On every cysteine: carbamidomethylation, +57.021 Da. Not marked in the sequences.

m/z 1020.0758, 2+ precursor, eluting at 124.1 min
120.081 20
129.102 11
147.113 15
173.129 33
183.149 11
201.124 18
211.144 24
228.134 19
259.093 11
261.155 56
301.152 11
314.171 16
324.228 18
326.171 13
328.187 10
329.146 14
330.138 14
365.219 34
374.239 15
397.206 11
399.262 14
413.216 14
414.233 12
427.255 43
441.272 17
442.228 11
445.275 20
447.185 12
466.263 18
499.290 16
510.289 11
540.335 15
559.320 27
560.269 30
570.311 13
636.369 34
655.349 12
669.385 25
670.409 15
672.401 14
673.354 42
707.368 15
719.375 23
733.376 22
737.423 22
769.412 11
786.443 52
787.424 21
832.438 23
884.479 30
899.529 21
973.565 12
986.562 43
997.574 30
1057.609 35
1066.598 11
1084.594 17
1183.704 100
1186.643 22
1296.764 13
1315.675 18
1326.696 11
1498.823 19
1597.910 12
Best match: GGDVLVDSLPIGVNTTQILK [85%]
Mods: none | Molecular formula: C90H155N23O30 | Theoretical neutral mass: 2038.1310 Da | Precursor error: +3.0 ppm | Share of listed intensity explained: 18% | Bonds covered: 7 of 19 | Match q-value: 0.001 | Observed mass: 2038.137 Da | Specificity: one end was not made by the enzyme
Peak labels: y1 (147.113), y9 (973.565), y11 (1183.704), y12 (1296.764), y14 (1498.823), y15 (1597.910), b4 (329.146), b5 (442.228), y1-H2O (129.102), y8-NH3 (899.529), a4 (301.152), a5 (414.233)

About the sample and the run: The digest was prepared with trypsin. Precursors were fragmented using HCD.